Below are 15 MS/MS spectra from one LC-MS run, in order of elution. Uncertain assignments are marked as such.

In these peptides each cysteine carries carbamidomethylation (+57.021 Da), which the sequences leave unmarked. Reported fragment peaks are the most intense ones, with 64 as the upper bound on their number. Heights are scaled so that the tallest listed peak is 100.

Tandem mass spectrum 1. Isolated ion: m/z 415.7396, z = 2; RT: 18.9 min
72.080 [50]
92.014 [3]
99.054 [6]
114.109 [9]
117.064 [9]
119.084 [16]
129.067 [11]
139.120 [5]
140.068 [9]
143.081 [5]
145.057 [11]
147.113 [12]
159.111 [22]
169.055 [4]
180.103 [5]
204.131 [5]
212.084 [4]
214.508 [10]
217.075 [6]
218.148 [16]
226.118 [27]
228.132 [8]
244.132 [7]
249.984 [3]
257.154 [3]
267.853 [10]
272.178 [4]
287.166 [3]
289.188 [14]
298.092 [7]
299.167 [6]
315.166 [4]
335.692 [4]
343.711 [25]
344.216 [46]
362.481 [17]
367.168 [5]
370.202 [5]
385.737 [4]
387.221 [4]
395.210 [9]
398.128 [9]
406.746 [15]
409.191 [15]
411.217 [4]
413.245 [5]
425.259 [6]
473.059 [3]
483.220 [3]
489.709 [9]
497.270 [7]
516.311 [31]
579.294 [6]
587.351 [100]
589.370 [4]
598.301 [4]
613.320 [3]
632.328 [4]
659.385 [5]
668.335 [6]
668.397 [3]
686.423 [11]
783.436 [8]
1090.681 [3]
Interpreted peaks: [(147.113, "y1 +K"), (218.148, "y2 +A"), (289.188, "y3 +A"), (516.311, "y5 +NI"), (587.351, "y6 +A"), (686.423, "y7 +V"), (343.711, "y7 2+"), (244.132, "b3 +GSV"), (315.166, "b4 +A"), (613.320, "b7 +NIA"), (226.118, "b3-H2O"), (117.064, "a2"), (143.081, "AA internal"), (228.132, "NI internal"), (72.080, "immonium V")]
First choice: GSVANIAAK
Reliability: confident

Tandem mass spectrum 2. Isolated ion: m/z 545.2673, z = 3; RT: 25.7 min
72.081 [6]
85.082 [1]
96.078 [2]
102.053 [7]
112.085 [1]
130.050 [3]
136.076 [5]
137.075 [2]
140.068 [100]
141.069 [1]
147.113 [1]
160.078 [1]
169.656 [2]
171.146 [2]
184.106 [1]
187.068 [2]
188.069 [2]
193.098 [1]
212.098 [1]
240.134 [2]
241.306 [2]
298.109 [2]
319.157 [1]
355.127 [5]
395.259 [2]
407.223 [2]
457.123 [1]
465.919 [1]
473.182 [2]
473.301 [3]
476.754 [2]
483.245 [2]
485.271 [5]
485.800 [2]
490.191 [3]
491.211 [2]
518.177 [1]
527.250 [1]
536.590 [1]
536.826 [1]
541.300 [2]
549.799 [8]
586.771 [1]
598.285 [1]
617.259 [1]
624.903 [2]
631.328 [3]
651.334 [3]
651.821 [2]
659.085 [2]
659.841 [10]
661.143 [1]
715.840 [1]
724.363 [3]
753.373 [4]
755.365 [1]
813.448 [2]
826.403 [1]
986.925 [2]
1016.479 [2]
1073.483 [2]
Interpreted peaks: [(147.113, "y1 +K"), (473.301, "y5"), (813.448, "y8 +PNE"), (407.223, "y8 2+"), (485.271, "y9 2+ +R"), (549.799, "y10 2+ +E"), (631.328, "y11 2+ +Y"), (659.841, "y12 2+ +G"), (724.363, "y13 2+ +E"), (483.245, "y13 3+"), (187.068, "b2 +EG"), (651.334, "y12-NH3 2+"), (715.840, "y13-NH3 2+"), (298.109, "b3-H2O"), (355.127, "b4-H2O"), (102.053, "a1"), (72.081, "immonium V"), (112.085, "immonium R-NH3"), (136.076, "immonium Y")]
First choice: EGEGYERPNEGAVVK
Reliability: confident

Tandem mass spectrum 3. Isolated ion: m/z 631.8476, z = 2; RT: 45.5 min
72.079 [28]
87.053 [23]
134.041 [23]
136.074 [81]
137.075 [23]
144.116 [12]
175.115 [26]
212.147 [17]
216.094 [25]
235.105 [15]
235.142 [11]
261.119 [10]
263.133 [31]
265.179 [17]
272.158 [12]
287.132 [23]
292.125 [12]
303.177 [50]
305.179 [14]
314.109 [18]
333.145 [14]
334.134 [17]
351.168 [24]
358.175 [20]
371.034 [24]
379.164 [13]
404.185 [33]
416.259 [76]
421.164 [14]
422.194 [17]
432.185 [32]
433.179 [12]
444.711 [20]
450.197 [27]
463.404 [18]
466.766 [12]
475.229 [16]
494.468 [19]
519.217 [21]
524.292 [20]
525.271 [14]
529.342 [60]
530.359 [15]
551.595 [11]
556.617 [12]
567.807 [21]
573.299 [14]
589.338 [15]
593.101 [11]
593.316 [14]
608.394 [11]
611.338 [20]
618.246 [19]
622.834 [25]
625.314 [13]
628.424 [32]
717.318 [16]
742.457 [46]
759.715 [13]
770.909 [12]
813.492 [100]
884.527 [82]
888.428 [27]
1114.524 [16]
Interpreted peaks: [(303.177, "y2 +QR"), (416.259, "y3 +I"), (529.342, "y4 +I"), (628.424, "y5 +V"), (742.457, "y6 +N"), (813.492, "y7 +A"), (884.527, "y8 +A"), (524.292, "y9 2+ +Y"), (567.807, "y10 2+ +S"), (216.094, "b3 +AGS"), (379.164, "b4 +Y"), (450.197, "b5 +A"), (432.185, "b5-H2O"), (618.246, "b7-NH3"), (717.318, "b8-NH3"), (622.834, "precursor-H2O 2+"), (235.105, "YA internal"), (72.079, "immonium V"), (136.074, "immonium Y")]
First choice: AGSYAANVIIQR
Reliability: confident

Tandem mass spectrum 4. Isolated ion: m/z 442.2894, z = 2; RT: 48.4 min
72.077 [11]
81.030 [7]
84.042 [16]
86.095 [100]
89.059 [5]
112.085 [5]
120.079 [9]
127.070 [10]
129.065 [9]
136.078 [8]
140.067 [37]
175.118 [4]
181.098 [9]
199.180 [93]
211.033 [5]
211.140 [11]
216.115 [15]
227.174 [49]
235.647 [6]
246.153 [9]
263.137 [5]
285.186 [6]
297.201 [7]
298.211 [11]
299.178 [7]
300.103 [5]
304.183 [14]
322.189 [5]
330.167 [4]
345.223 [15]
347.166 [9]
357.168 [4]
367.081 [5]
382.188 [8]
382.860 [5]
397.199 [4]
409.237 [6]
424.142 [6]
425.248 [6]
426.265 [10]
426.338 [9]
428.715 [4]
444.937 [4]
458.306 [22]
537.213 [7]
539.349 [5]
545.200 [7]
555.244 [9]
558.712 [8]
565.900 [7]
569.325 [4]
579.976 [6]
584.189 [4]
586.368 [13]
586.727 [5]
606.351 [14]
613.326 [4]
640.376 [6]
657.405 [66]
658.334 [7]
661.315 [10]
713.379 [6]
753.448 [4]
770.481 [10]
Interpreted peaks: [(175.118, "y1 +R"), (246.153, "y2 +A"), (345.223, "y3 +V"), (458.306, "y4 +I"), (586.368, "y5 +Q"), (657.405, "y6 +A"), (770.481, "y7 +L"), (227.174, "b2 +LL"), (298.211, "b3 +A"), (426.265, "b4 +Q"), (539.349, "b5 +I"), (569.325, "y5-NH3"), (640.376, "y6-NH3"), (753.448, "y7-NH3"), (409.237, "b4-NH3"), (199.180, "a2"), (72.077, "immonium V"), (86.095, "immonium L/I"), (112.085, "immonium R-NH3")]
First choice: LLAQIVAR
Reliability: confident

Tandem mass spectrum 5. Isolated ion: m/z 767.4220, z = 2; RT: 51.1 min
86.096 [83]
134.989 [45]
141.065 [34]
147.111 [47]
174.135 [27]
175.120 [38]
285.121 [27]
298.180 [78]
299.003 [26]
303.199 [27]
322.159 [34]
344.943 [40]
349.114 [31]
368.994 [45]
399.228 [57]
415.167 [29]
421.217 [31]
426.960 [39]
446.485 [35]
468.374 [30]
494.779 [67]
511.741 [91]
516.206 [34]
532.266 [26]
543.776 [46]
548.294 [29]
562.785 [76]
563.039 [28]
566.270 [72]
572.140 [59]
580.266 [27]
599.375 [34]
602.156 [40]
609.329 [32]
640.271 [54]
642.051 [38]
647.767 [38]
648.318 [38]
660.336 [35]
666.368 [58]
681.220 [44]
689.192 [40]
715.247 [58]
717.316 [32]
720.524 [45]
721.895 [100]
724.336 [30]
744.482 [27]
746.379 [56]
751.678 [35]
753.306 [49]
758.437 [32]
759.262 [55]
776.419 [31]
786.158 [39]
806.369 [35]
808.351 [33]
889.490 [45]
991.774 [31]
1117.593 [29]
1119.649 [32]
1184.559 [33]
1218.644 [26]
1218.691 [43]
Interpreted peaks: [(147.111, "y1 +K"), (303.199, "y3 +GV"), (648.318, "y6 +TED"), (776.419, "y7 +K"), (889.490, "y8 +I"), (494.779, "y9 2+ +V"), (1117.593, "y10 +E"), (1218.644, "y11 +T"), (666.368, "y12 2+ +I"), (298.180, "b3-H2O"), (86.096, "immonium L/I")]
First choice: TTITEVIKTEDGVK
Reliability: confident

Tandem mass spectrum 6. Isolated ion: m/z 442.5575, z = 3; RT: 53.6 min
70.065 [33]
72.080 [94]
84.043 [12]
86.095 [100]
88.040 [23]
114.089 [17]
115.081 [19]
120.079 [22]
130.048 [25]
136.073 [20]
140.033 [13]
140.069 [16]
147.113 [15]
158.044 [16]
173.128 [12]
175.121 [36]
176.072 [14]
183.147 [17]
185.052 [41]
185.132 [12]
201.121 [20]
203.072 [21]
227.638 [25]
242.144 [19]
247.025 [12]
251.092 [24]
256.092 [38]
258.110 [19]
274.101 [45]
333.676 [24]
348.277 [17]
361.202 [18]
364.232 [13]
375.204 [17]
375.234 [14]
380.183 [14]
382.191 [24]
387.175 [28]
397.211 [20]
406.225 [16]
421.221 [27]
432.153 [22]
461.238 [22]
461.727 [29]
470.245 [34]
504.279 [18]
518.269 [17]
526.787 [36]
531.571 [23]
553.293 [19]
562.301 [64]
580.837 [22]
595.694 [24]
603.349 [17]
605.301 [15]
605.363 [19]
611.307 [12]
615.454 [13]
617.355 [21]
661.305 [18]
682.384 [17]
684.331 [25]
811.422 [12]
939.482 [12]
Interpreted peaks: [(175.121, "y1 +R"), (361.202, "y2 +W"), (682.384, "y5 +AHL"), (811.422, "y6 +E"), (939.482, "y7 +Q"), (470.245, "y7 2+"), (526.787, "y8 2+ +L"), (562.301, "y9 2+ +A"), (375.204, "y9 3+"), (274.101, "b3 +DSA"), (397.211, "y6-H2O 2+"), (461.238, "y7-H2O 2+"), (461.727, "y7-NH3 2+"), (518.269, "y8-NH3 2+"), (553.293, "y9-H2O 2+"), (185.052, "b2-H2O"), (256.092, "b3-H2O"), (88.040, "a1"), (86.095, "immonium L/I")]
First choice: DSALQEAHLWR
Reliability: confident

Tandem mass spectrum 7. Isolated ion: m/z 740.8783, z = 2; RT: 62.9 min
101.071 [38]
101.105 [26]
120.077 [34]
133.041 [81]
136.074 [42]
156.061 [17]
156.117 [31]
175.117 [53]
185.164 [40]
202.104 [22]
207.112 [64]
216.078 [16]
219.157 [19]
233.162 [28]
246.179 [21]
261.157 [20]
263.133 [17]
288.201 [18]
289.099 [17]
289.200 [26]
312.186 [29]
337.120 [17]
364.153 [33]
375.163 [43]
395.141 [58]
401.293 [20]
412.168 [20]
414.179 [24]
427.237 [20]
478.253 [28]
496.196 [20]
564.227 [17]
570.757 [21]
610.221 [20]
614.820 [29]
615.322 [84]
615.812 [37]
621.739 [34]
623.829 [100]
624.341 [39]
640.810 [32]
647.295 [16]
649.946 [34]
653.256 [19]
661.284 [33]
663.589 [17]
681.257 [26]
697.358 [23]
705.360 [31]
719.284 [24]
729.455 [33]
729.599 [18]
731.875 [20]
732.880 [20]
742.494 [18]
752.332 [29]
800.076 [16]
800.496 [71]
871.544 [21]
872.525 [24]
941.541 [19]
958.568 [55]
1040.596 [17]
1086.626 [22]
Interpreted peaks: [(175.117, "y1 +R"), (288.201, "y2 +L"), (401.293, "y3 +L"), (729.455, "y6 +TLN"), (800.496, "y7 +A"), (871.544, "y8 +A"), (958.568, "y9 +S"), (1086.626, "y10 +Q"), (623.829, "y11 2+ +C"), (705.360, "y12 2+ +Y"), (395.141, "b3 +AYC"), (610.221, "b5 +QS"), (681.257, "b6 +A"), (941.541, "y9-NH3"), (614.820, "y11-H2O 2+"), (615.322, "y11-NH3 2+"), (207.112, "a2"), (731.875, "precursor-H2O 2+"), (101.071, "immonium Q"), (133.041, "immonium C(cam)"), (136.074, "immonium Y")]
First choice: AYCQSAATLNLLR
Reliability: probable

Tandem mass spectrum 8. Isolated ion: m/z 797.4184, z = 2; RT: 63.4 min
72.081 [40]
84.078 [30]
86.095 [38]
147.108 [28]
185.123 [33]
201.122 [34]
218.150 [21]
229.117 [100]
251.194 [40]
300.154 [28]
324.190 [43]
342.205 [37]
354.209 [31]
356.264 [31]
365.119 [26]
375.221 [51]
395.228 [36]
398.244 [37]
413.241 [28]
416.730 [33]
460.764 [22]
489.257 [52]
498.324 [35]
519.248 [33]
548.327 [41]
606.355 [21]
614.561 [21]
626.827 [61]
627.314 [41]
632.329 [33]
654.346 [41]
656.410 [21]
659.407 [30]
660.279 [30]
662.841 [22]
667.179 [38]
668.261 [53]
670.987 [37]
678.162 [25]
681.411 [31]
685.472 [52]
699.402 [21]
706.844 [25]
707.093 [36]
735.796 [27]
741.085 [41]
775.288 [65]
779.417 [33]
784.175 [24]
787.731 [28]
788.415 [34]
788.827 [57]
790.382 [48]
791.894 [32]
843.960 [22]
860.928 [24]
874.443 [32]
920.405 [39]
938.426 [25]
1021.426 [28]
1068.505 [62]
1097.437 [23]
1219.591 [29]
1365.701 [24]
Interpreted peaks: [(375.221, "y3 +LDK"), (656.410, "y6 +PAI"), (1068.505, "y9 +CDH"), (626.827, "y11 2+ +AL"), (1365.701, "y12 +L"), (229.117, "b2 +EV"), (342.205, "b3 +L"), (413.241, "b4 +A"), (938.426, "b8"), (1219.591, "b11 +PAI"), (324.190, "b3-H2O"), (395.228, "b4-H2O"), (920.405, "b8-H2O"), (201.122, "a2"), (788.415, "precursor-H2O 2+"), (72.081, "immonium V"), (86.095, "immonium L/I")]
First choice: EVLALCDHPAILDK
Reliability: probable

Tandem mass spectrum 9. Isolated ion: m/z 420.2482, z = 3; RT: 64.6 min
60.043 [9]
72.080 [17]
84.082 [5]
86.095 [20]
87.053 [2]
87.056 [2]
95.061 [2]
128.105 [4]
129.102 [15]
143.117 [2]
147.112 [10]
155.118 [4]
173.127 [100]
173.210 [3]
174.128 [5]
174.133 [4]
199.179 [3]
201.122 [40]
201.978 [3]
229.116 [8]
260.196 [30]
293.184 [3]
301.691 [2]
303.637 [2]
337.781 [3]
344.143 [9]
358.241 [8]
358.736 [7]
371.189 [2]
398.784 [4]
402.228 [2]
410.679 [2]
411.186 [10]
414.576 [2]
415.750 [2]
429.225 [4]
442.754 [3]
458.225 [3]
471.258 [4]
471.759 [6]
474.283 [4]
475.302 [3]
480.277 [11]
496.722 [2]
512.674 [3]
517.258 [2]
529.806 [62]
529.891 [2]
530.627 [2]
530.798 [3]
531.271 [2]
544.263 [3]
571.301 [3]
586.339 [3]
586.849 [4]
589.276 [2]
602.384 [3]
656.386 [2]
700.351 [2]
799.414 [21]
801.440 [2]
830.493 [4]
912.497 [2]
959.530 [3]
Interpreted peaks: [(147.112, "y1 +K"), (260.196, "y2 +L"), (474.283, "y4 +VD"), (602.384, "y5 +K"), (301.691, "y5 2+"), (358.241, "y6 2+ +L"), (830.493, "y7 +D"), (415.750, "y7 2+"), (959.530, "y8 +E"), (480.277, "y8 2+"), (529.806, "y9 2+ +V"), (586.339, "y10 2+ +I"), (201.122, "b2 +SI"), (429.225, "b4 +VE"), (544.263, "b5 +D"), (442.754, "b8 2+ +LKV"), (129.102, "y1-H2O"), (293.184, "y5-NH3 2+"), (471.258, "y8-H2O 2+"), (471.759, "y8-NH3 2+"), (173.127, "a2"), (414.576, "precursor-NH3 3+"), (229.116, "VE internal"), (344.143, "VED internal"), (60.043, "immonium S"), (72.080, "immonium V"), (86.095, "immonium L/I"), (174.133, "a2 iso1")]
First choice: SIVEDLKVDLK
Reliability: confident

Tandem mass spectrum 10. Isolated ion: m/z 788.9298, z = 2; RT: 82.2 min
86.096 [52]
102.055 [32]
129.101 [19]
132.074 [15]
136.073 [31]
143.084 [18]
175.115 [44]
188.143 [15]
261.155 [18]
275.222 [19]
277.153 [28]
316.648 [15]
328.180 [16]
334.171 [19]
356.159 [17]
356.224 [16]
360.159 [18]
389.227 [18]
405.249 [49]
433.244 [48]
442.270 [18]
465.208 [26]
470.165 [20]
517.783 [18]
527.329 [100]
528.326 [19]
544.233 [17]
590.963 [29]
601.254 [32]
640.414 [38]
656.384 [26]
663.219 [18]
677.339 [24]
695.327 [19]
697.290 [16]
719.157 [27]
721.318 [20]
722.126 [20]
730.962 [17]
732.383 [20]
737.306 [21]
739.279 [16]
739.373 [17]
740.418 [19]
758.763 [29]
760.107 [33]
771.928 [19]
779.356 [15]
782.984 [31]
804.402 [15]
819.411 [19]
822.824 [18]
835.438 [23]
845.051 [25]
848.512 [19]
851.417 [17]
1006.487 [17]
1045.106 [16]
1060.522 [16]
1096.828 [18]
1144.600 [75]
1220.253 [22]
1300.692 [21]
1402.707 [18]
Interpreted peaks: [(175.115, "y1 +R"), (527.329, "y5"), (640.414, "y6 +L"), (1144.600, "y10"), (1300.692, "y12 +GV"), (732.383, "y13 2+ +Y"), (277.153, "b2 +IY"), (334.171, "b3 +G"), (433.244, "b4 +V"), (695.327, "b6 +FD"), (1402.707, "b13"), (677.339, "b6-H2O"), (405.249, "a4"), (86.096, "immonium L/I"), (136.073, "immonium Y")]
First choice: IYGVFDNQLPAALR
Reliability: confident

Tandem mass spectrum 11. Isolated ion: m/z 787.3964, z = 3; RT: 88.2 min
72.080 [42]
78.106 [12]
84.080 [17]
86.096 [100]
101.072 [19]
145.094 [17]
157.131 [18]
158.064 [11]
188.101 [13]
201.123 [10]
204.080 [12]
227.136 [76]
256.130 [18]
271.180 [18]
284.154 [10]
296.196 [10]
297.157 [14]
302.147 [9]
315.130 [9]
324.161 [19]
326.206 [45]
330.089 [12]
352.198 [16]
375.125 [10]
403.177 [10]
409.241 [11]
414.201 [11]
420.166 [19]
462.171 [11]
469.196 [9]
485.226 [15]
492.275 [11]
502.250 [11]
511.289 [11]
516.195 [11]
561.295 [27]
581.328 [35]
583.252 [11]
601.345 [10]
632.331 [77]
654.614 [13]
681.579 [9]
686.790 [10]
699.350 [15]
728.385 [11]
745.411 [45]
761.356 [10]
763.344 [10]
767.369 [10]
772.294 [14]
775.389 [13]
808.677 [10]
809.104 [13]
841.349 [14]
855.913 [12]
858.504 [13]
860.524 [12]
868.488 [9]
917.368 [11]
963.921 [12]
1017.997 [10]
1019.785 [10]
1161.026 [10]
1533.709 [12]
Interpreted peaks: [(561.295, "y5"), (632.331, "y6 +A"), (745.411, "y7 +I"), (858.504, "y8 +L"), (1533.709, "y14"), (767.369, "y14 2+"), (1017.997, "y19 2+"), (227.136, "b2 +(ac)-AL"), (326.206, "b3 +V"), (728.385, "b7"), (271.180, "y2-NH3"), (409.241, "b4-H2O"), (581.328, "b6-H2O"), (201.123, "VT internal"), (403.177, "TTAE internal"), (72.080, "immonium V"), (86.096, "immonium L/I"), (101.072, "immonium Q")]
First choice: (ac)-ALVTTAEVCDANSQLIASGELR
Reliability: probable

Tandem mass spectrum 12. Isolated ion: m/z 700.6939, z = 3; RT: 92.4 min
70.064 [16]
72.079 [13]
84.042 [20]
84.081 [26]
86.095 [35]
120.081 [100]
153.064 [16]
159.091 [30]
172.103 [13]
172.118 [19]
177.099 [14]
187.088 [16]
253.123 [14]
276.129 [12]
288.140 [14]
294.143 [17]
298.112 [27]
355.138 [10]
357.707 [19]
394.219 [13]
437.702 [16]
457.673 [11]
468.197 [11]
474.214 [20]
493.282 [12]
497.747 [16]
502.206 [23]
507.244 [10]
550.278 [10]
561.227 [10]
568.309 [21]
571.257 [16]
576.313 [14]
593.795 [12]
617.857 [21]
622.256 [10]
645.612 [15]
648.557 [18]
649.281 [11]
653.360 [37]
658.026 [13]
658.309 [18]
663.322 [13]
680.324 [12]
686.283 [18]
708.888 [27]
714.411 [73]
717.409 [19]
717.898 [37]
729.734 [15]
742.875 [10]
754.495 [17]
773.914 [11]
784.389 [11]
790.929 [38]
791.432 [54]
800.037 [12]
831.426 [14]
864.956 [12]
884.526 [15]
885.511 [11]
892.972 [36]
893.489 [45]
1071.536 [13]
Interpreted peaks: [(714.411, "y6"), (357.707, "y6 2+"), (884.526, "y8 +GI"), (568.309, "y10 2+ +NH"), (617.857, "y11 2+ +V"), (653.360, "y12 2+ +A"), (717.409, "y13 2+ +Q"), (790.929, "y14 2+ +F"), (892.972, "y16 2+ +GF"), (708.888, "y13-NH3 2+"), (355.138, "b3-H2O"), (502.206, "b4-H2O"), (649.281, "b5-H2O"), (288.140, "a2"), (70.064, "immonium P"), (72.079, "immonium V"), (86.095, "immonium L/I"), (120.081, "immonium F"), (159.091, "immonium W"), (791.432, "y14 2+ iso1")]
First choice: EWGFFQAVNHGIPTEVIR
Reliability: probable

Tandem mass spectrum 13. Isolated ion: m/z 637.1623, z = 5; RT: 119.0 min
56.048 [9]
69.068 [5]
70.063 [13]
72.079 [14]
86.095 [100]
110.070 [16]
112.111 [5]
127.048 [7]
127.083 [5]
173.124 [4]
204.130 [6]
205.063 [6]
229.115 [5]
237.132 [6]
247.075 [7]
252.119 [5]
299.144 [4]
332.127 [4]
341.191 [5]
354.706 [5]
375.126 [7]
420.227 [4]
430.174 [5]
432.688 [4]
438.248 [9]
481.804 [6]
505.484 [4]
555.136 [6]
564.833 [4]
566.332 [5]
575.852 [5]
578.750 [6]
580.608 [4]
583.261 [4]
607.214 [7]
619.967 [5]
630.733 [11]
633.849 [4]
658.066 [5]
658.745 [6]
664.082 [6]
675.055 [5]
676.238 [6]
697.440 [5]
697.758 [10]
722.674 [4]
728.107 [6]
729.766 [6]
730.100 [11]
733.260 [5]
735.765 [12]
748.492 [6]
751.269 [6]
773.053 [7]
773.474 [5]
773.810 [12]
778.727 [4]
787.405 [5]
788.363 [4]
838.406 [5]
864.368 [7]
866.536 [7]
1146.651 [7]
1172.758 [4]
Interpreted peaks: [(341.191, "y3 +HGK"), (438.248, "y4 +P"), (566.332, "y5 +K"), (481.804, "y9 2+"), (1172.758, "y11 +PL"), (748.492, "y14 2+ +PLL"), (630.733, "y18 3+"), (697.440, "y20 3+ +TV"), (735.765, "y21 3+ +D"), (773.474, "y22 3+ +I"), (751.269, "b8"), (864.368, "b9 +I"), (430.174, "b5-H2O"), (676.238, "b7-H2O"), (733.260, "b8-H2O"), (205.063, "M(ox)G internal"), (247.075, "MD internal"), (70.063, "immonium P"), (72.079, "immonium V"), (86.095, "immonium L/I"), (110.070, "immonium H"), (773.810, "y22 3+ iso1")]
First choice: AAM(ox)GTMDGIIDTVSAVHPLLPLIGLLKPHGK
Reliability: likely
Competing matches: AAMGTM(ox)DGIIDTVSAVHPLLPLIGLLKPHGK [unlikely]
The fragments leave the site open.

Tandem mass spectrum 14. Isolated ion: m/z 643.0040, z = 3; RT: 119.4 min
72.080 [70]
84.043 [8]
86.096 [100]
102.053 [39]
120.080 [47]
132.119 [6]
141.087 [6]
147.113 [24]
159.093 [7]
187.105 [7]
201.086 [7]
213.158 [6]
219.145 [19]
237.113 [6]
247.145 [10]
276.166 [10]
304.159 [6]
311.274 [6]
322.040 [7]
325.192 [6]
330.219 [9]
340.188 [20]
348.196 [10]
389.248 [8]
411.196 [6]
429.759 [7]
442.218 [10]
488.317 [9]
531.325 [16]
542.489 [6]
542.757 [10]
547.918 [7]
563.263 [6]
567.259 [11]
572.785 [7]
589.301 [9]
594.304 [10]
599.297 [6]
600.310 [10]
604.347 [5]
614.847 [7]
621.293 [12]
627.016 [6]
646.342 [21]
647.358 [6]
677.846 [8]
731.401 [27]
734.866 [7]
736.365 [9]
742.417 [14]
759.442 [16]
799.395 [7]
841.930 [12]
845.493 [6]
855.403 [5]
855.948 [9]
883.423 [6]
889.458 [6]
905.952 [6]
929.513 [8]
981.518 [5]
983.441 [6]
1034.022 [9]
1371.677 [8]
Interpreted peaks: [(276.166, "y2 +TR"), (389.248, "y3 +L"), (488.317, "y4 +V"), (731.401, "y6 +NE"), (247.145, "b2 +FV"), (589.301, "b6"), (736.365, "b7 +F"), (883.423, "b8 +F"), (219.145, "a2"), (201.086, "AE internal"), (213.158, "VL internal"), (72.080, "immonium V"), (84.043, "immonium E-H2O"), (86.096, "immonium L/I"), (102.053, "immonium E"), (120.080, "immonium F")]
First choice: FVADGVFFAELNEVLTR
Reliability: confident

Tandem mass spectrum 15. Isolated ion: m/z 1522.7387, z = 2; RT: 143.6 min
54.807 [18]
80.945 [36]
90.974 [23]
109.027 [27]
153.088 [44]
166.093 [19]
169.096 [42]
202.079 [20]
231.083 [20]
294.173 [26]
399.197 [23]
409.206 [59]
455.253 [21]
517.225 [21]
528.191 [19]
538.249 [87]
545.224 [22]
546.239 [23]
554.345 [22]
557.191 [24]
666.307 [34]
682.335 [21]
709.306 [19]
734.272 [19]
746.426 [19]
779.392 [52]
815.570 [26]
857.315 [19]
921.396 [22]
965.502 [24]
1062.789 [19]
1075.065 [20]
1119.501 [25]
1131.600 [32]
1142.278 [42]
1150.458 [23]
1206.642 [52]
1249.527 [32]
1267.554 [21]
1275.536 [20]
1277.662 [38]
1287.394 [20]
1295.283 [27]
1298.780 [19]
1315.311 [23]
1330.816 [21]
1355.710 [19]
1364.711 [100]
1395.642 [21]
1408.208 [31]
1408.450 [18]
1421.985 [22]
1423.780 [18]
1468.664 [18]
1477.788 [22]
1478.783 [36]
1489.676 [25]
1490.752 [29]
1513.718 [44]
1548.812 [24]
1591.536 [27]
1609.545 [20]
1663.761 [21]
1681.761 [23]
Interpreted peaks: [(409.206, "y3 +DFK"), (538.249, "y4 +E"), (666.307, "y5 +Q"), (779.392, "y6 +L"), (965.502, "y8 +SV"), (1206.642, "y10 +LQ"), (1277.662, "y11 +A"), (1364.711, "y12 +S"), (1477.788, "y13 +I"), (1548.812, "y14 +A"), (1408.208, "y25 2+"), (1267.554, "b11"), (1150.458, "b10-H2O"), (1249.527, "b11-H2O"), (1663.761, "b15-NH3"), (202.079, "a2"), (1513.718, "precursor-H2O 2+"), (1478.783, "y13 iso1")]
First choice: NDPAFTYEETVQTAISALQSVLQEDFK
Reliability: probable

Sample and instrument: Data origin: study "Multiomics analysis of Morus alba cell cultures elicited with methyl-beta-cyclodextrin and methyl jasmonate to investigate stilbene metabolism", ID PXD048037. Species of origin: Morus alba. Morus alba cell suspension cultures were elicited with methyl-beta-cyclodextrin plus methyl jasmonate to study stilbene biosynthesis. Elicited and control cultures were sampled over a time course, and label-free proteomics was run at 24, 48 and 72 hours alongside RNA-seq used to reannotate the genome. Recorded for this sample: material: suspension culture cells; extract: total protein, phenol extraction, tryptic digest. The digesting enzyme was trypsin. Acquisition: CID on 6550 iFunnel Q-TOF LC/MS.